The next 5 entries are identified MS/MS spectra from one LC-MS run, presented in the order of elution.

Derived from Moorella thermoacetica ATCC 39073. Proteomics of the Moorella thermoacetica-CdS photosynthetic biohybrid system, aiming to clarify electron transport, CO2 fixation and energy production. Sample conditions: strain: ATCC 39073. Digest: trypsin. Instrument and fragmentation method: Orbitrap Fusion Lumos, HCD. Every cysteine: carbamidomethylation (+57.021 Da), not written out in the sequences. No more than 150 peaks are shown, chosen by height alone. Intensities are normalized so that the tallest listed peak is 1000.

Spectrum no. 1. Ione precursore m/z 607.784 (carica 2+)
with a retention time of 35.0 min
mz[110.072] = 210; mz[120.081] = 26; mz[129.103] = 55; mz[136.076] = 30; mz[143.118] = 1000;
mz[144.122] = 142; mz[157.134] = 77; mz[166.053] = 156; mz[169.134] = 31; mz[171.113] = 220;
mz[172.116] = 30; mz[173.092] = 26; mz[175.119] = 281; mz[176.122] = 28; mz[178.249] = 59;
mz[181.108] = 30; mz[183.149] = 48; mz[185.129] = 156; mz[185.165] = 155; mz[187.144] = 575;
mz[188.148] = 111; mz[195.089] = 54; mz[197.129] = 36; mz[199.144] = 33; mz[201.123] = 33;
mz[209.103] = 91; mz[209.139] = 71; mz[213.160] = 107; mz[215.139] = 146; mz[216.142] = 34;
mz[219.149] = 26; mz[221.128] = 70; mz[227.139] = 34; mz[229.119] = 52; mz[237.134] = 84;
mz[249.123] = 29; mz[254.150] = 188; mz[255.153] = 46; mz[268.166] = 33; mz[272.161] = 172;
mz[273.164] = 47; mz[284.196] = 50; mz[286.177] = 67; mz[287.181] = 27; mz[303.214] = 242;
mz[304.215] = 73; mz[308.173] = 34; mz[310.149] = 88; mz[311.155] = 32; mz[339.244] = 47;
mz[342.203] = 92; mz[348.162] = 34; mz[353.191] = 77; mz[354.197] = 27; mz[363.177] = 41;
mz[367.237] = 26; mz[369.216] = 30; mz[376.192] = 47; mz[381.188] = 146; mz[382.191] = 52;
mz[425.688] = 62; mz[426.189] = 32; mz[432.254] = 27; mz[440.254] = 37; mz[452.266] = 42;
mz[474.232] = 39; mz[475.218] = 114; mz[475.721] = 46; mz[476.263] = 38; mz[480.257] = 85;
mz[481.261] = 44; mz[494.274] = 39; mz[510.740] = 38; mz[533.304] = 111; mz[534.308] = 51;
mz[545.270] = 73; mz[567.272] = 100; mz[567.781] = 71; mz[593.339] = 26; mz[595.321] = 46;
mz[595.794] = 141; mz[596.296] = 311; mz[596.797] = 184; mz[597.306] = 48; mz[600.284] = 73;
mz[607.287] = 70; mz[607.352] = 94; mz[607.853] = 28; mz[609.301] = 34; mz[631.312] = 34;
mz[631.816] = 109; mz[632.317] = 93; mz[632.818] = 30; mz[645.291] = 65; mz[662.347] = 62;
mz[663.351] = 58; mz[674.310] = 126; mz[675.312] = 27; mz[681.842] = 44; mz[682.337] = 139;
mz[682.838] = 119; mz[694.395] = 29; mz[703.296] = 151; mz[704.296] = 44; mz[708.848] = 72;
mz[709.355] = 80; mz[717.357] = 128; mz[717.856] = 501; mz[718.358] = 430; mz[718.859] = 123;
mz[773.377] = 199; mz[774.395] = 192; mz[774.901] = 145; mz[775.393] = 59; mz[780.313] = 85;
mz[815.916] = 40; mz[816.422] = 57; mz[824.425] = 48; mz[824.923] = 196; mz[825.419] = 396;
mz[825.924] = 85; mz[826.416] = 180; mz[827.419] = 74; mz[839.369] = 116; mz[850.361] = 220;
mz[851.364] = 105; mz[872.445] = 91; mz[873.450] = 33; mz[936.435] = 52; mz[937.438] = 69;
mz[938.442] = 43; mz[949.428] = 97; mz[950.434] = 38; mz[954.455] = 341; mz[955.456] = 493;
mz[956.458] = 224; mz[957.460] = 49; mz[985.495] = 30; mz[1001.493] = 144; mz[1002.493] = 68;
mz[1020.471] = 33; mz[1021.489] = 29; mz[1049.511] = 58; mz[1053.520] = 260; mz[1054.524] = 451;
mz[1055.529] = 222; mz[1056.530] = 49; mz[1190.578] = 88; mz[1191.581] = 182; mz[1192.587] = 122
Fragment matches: 166.053 (y1 +M[Oxidation]), 376.192 (y3 +PI), 1020.471 (y9), 195.089 (b2 +GH), 363.177 (b4 +PA), 476.263 (b5 +L), 839.369 (b8 +TM[Oxidation]D), 936.435 (b9 +P), 1049.511 (b10 +I), 215.139 (y2-CH4SO), 110.072 (immonium H), 216.142 (y2-CH4SO M+1)
Candidate: GHPALTM[Oxidation]DPIM[Oxidation] (prob. 90%)
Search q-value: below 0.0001
Probably mixed in: GITIATAHVEYETEKR (3+, m/z 606.65): 171.113 (b2), 175.119 (y1), 272.161 (b3), 303.214 (y2), 432.254 (y3), 533.304 (y4), 662.347 (y5), 954.455 (y7), 1053.520 (y8), 1190.578 (y9)

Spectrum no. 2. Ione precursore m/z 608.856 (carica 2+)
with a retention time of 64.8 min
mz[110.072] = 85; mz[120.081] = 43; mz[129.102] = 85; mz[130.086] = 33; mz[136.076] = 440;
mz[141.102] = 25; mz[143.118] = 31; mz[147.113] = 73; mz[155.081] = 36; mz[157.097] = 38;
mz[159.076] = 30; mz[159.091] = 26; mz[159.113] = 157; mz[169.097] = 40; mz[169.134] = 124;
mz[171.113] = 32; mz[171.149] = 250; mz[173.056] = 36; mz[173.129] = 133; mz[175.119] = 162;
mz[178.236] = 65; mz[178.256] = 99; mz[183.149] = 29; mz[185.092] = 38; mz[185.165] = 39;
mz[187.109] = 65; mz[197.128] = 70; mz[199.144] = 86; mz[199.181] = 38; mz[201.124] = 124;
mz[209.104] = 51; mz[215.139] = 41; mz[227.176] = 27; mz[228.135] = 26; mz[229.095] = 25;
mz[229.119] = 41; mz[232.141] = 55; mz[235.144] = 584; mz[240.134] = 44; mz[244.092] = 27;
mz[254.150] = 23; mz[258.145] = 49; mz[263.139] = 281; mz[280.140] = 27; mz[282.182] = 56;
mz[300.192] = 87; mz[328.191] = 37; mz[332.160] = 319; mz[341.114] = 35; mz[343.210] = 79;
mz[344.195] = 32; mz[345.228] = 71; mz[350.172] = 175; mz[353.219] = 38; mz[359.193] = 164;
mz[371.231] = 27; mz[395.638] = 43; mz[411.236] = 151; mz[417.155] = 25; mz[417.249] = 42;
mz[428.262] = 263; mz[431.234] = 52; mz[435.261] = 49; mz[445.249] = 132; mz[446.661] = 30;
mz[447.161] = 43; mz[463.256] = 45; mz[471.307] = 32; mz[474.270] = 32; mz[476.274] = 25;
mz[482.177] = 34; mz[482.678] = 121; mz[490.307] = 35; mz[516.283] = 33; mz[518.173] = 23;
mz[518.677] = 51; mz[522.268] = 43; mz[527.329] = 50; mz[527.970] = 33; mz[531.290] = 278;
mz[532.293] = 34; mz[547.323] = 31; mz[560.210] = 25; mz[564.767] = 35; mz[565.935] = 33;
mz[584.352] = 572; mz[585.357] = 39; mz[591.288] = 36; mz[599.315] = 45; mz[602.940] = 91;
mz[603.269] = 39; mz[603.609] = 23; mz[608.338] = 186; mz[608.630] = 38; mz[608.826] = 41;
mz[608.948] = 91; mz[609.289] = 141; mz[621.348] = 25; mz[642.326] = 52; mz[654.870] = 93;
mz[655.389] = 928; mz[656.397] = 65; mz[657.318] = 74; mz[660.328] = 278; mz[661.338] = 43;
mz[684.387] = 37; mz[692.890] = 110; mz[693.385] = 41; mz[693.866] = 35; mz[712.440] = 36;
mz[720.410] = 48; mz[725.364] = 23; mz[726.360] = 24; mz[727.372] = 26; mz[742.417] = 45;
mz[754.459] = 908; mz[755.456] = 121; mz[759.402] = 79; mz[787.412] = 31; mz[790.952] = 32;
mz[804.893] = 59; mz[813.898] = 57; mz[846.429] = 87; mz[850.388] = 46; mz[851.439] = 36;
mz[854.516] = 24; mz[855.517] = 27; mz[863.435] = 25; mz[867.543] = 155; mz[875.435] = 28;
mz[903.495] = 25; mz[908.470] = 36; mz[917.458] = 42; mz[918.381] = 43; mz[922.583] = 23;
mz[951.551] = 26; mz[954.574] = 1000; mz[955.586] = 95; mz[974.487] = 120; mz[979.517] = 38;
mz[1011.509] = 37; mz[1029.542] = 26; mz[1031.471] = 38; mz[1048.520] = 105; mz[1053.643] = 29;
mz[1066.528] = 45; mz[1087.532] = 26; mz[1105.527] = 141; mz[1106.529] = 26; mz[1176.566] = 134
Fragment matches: 175.119 (y1 +R), 428.262 (y4 +PGV), 527.329 (y5 +V), 584.352 (y6 +G), 655.389 (y7 +A), 754.459 (y8 +V), 867.543 (y9 +I), 954.574 (y10 +S), 1053.643 (y11 +V), 263.139 (b2 +YV), 350.172 (b3 +S), 463.256 (b4 +I), 411.236 (y4-NH3), 332.160 (b3-H2O), 445.249 (b4-H2O), 235.144 (a2), 435.261 (a4), 129.102 (int. GV-CO), 143.118 (int. VA-CO), 155.081 (int. PG), 157.097 (int. GV), 159.113 (int. VS-CO), 169.097 (int. VS-H2O), 169.134 (int. VP-CO), 171.113 (int. VA), 173.129 (int. SI-CO), 187.109 (int. VS), 197.128 (int. VP), 201.124 (int. SI), 228.135 (int. VAG), 254.150 (int. GVP), 282.182 (int. VSI-H2O), 300.192 (int. VSI), 353.219 (int. VPGV), 371.231 (int. SIVA), 136.076 (immonium Y), 585.357 (y6 M+1), 656.397 (y7 M+1), 755.456 (y8 M+1)
Candidate: YVSIVAGVPGVR (prob. 99%)
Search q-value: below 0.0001
Probably mixed in: VVEIAHAMGASVEGELGR (3+, m/z 608.98): 199.144 (b2), 232.141 (y2), 345.228 (y3), 474.270 (y4), 531.290 (y5), 660.328 (y6), 759.402 (y7), 846.429 (y8), 908.470 (b9), 974.487 (y10), 1105.527 (y11), 1176.566 (y12)

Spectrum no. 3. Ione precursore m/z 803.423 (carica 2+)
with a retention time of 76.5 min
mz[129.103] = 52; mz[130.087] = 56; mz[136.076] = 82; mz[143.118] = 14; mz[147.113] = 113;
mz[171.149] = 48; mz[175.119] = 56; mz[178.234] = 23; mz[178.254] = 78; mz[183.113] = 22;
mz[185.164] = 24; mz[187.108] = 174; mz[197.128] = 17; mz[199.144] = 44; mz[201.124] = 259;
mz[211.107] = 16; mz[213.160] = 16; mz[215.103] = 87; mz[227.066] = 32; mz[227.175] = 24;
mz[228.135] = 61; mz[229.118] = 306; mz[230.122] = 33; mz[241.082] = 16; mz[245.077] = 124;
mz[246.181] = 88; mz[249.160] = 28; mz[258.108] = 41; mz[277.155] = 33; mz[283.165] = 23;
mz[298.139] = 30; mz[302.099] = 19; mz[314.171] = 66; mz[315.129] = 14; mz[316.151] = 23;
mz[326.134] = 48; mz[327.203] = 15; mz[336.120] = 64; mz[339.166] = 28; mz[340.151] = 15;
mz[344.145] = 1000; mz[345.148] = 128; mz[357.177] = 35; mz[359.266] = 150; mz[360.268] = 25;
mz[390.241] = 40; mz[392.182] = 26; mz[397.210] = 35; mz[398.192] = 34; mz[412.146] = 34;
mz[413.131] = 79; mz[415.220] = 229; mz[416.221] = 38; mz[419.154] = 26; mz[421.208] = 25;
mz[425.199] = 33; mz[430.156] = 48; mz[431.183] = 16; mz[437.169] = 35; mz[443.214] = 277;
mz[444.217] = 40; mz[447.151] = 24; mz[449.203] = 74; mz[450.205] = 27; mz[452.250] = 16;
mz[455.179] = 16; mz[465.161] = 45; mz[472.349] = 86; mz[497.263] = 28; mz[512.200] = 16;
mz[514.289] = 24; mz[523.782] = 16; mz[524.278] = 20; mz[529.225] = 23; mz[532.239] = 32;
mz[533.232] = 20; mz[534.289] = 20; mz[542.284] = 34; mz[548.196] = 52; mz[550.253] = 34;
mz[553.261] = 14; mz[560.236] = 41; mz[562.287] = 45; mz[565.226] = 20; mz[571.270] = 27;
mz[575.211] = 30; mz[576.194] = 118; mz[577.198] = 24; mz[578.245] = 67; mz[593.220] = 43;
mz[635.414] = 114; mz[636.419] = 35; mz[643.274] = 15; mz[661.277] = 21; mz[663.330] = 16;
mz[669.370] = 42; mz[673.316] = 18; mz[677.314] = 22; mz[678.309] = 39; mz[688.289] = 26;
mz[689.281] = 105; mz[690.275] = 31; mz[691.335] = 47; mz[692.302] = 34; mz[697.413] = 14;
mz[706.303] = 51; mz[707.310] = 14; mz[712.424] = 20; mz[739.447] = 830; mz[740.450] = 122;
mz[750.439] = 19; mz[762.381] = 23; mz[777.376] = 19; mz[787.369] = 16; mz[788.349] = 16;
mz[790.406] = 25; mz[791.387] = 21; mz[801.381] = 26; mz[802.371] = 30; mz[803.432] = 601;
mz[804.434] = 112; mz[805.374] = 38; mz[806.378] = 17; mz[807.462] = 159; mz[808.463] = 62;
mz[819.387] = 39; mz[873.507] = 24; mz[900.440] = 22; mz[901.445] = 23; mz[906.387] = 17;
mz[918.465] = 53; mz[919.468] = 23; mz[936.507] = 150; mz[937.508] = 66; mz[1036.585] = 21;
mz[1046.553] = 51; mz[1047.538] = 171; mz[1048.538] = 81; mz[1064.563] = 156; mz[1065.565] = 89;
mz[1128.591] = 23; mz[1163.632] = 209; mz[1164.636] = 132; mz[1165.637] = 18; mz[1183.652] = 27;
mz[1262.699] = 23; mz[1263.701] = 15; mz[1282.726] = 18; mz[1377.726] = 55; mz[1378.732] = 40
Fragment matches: 147.113 (y1 +K), 246.181 (y2 +V), 359.266 (y3 +L), 472.349 (y4 +I), 635.414 (y5 +Y), 750.439 (y6 +D), 807.462 (y7 +G), 936.507 (y8 +E), 1064.563 (y9 +Q), 1163.632 (y10 +V), 1262.699 (y11 +V), 1377.726 (y12 +D), 229.118 (b2 +VE), 344.145 (b3 +D), 443.214 (b4 +V), 542.284 (b5 +V), 129.103 (y1-H2O), 130.087 (y1-NH3), 1046.553 (y9-H2O), 1047.538 (y9-NH3), 523.782 (y9-H2O²⁺), 211.107 (b2-H2O), 326.134 (b3-H2O), 425.199 (b4-H2O), 524.278 (b5-H2O), 201.124 (a2), 316.151 (a3), 415.220 (a4), 514.289 (a5), 171.149 (int. VV-CO), 185.164 (int. LV-CO), 187.108 (int. DV-CO), 199.144 (int. VV), 213.160 (int. LV), 215.103 (int. DV), 227.066 (int. ED-H2O), 227.175 (int. IL), 228.135 (int. VQ), 245.077 (int. ED), 249.160 (int. YI-CO), 258.108 (int. QE), 277.155 (int. YI), 302.099 (int. EGD), 314.171 (int. DVV), 315.129 (int. QEG), 327.203 (int. VVQ), 336.120 (int. GDY), 339.166 (int. VQE-H2O), 357.177 (int. VQE), 390.241 (int. YIL), 392.182 (int. DYI), 430.156 (int. QEGD), 449.203 (int. GDYI), 465.161 (int. EGDY), 136.076 (immonium Y), 230.122 (b2 M+1), 345.148 (b3 M+1), 360.268 (y3 M+1), 416.221 (a4 M+1), 444.217 (b4 M+1), 450.205 (int. GDYI M+1), 636.419 (y5 M+1), 808.463 (y7 M+1), 937.508 (y8 M+1), 1048.538 (y9-NH3 M+1), 1065.565 (y9 M+1), 1164.636 (y10 M+1), 1165.637 (y10 M+2), 1263.701 (y11 M+1), 1378.732 (y12 M+1)
Candidate: VEDVVQEGDYILVK (prob. 99%)
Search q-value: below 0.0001

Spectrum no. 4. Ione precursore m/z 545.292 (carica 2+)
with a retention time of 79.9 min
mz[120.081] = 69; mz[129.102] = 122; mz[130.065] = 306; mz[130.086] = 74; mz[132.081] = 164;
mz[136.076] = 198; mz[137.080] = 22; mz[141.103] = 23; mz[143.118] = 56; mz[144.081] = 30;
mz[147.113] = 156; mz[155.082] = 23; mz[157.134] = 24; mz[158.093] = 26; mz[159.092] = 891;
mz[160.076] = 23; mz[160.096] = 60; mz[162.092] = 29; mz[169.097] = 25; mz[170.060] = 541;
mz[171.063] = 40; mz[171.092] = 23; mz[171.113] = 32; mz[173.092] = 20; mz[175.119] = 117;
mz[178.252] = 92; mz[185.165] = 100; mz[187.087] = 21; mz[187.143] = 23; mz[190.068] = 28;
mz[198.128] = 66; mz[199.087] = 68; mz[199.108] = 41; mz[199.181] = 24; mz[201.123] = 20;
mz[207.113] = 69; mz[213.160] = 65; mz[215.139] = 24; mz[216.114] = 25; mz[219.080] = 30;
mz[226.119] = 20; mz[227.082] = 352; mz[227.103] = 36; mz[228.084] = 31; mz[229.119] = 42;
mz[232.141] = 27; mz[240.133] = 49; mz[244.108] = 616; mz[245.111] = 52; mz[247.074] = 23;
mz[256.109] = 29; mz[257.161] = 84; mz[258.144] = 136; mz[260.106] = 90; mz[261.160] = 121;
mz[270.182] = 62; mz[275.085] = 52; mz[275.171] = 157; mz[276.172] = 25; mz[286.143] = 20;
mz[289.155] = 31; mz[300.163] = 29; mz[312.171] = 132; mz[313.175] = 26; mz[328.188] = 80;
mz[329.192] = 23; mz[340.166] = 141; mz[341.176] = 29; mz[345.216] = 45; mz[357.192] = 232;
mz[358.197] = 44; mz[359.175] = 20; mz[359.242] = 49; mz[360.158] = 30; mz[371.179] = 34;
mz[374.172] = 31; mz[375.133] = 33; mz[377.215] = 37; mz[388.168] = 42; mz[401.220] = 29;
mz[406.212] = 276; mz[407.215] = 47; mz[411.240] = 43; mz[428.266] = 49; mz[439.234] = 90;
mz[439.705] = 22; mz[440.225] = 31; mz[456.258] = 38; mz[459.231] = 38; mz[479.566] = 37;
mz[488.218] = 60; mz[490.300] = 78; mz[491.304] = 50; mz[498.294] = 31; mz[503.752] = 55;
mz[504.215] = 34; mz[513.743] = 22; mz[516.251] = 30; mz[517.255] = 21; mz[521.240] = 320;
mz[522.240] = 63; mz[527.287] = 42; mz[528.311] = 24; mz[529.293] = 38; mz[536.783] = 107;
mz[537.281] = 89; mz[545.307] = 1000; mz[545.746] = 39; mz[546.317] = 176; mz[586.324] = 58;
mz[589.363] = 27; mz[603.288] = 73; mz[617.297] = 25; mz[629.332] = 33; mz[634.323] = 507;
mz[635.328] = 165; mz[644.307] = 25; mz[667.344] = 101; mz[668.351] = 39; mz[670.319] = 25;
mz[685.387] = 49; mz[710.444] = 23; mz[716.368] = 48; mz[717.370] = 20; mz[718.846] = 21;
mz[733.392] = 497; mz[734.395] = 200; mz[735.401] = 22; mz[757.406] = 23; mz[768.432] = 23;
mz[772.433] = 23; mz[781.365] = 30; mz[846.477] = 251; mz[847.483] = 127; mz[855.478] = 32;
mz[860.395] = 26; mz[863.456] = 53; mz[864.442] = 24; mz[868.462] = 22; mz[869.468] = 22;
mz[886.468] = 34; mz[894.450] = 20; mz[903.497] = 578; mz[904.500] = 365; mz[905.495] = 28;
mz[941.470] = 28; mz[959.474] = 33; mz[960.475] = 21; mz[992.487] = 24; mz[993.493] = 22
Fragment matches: 147.113 (y1 +K), 275.171 (y2 +Q), 406.212 (y3 +M), 521.240 (y4 +D), 634.323 (y5 +I), 733.392 (y6 +V), 846.477 (y7 +L), 903.497 (y8 +G), 244.108 (b2 +WG), 357.192 (b3 +L), 456.258 (b4 +V), 129.102 (y1-H2O), 130.086 (y1-NH3), 257.161 (y2-H2O), 258.144 (y2-NH3), 504.215 (y4-NH3), 617.297 (y5-NH3), 716.368 (y6-NH3), 886.468 (y8-NH3), 216.114 (a2), 428.266 (a4), 536.783 (prec-NH3²⁺), 143.118 (int. GL-CO), 171.113 (int. GL), 185.165 (int. LV-CO), 201.123 (int. ID-CO), 213.160 (int. LV), 219.080 (int. DM-CO), 229.119 (int. ID), 247.074 (int. DM), 260.106 (int. MQ), 270.182 (int. GLV), 328.188 (int. VID), 360.158 (int. IDM), 375.133 (int. DMQ), 488.218 (int. IDMQ), 159.092 (immonium W), 160.096 (immonium W M+1), 245.111 (b2 M+1), 276.172 (y2 M+1), 329.192 (int. VID M+1), 358.197 (b3 M+1), 407.215 (y3 M+1), 522.240 (y4 M+1), 537.281 (prec-NH3²⁺ M+1), 635.328 (y5 M+1), 717.370 (y6-NH3 M+1), 734.395 (y6 M+1), 735.401 (y6 M+2), 847.483 (y7 M+1), 904.500 (y8 M+1)
Candidate: WGLVIDMQK (prob. 99%)
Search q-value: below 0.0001

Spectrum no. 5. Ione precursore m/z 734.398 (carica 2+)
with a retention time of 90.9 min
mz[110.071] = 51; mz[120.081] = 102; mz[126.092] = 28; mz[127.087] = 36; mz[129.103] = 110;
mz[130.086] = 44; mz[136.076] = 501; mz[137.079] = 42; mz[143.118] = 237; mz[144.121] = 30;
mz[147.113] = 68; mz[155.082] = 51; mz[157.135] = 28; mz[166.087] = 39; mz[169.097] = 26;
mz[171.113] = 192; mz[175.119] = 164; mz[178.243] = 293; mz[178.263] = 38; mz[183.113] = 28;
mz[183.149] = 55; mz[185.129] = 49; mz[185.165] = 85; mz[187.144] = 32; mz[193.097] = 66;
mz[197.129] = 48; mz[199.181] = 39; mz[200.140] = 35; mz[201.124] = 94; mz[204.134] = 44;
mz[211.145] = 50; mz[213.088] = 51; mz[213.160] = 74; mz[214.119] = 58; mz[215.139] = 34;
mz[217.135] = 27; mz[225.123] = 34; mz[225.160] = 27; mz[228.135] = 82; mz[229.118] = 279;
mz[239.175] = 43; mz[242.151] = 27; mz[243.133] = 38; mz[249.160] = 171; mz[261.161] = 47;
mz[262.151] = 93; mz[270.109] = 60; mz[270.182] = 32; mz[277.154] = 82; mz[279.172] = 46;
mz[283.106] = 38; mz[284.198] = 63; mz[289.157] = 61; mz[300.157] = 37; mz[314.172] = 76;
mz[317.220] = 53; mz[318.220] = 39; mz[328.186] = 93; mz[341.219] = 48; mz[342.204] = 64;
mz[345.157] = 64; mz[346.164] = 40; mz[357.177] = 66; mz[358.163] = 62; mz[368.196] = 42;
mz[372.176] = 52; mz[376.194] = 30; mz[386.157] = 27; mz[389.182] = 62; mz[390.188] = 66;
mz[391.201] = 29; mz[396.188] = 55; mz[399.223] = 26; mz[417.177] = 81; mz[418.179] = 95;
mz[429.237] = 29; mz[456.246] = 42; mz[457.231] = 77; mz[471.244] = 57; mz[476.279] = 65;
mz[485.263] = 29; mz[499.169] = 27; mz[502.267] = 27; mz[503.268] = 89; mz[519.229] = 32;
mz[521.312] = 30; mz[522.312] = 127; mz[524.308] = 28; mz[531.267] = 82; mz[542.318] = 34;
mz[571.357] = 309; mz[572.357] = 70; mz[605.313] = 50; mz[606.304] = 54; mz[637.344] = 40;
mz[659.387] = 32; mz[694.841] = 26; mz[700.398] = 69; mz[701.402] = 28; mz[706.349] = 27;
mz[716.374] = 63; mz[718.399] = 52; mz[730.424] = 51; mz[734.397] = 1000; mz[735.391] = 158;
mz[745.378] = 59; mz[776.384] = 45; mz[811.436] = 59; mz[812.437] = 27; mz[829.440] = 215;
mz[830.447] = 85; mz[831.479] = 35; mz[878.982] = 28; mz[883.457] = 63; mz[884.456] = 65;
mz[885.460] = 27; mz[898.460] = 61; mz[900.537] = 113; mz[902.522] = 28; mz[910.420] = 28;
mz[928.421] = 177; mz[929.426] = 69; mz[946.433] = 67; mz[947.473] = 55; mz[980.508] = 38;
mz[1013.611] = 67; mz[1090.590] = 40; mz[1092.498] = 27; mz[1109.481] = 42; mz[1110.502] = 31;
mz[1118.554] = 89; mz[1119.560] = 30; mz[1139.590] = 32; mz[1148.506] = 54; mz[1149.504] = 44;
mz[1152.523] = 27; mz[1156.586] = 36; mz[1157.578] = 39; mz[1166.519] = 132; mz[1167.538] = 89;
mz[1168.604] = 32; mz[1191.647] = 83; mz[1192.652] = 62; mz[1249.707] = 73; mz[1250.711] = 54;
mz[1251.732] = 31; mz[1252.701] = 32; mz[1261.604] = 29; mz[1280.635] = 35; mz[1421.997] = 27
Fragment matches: 147.113 (y1 +K), 605.313 (y5), 718.399 (y6 +L), 831.479 (y7 +L), 902.522 (y8 +A), 1090.590 (y10 +ST), 1191.647 (y11 +T), 277.154 (b2 +LY), 129.103 (y1-H2O), 130.086 (y1-NH3), 249.160 (a2), 734.397 (prec²⁺), 136.076 (immonium Y), 137.079 (immonium Y M+1), 1192.652 (y11 M+1)
Candidate: LYTSTALLEELSK (prob. 90%)
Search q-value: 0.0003